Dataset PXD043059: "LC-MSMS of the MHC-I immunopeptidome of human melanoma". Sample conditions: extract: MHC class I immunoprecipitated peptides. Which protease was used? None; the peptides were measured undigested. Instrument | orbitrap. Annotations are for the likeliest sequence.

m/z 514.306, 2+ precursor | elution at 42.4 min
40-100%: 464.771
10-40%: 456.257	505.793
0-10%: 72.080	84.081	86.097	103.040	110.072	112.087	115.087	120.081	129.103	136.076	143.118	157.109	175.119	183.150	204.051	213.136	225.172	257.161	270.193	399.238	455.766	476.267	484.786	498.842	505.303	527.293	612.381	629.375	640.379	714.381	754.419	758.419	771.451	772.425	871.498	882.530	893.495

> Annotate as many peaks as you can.
629.375 y6 | 758.419 y7 +E | 871.498 y8 +L | 270.193 b2 +RL | 399.238 b3 +E | 527.293 b5 +AG | 640.379 b6 +L | 754.419 b7 +N | 455.766 b8++ +R | 257.161 y2-NH3 | 893.495 b8-NH3 | 612.381 a6 | 505.303 precursor-H2O++ | 505.793 precursor-NH3++ | 72.080 imm V | 86.097 imm L/I | 112.087 imm R-NH3

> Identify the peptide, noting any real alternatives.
{"RLEAGLNRV": "99%"}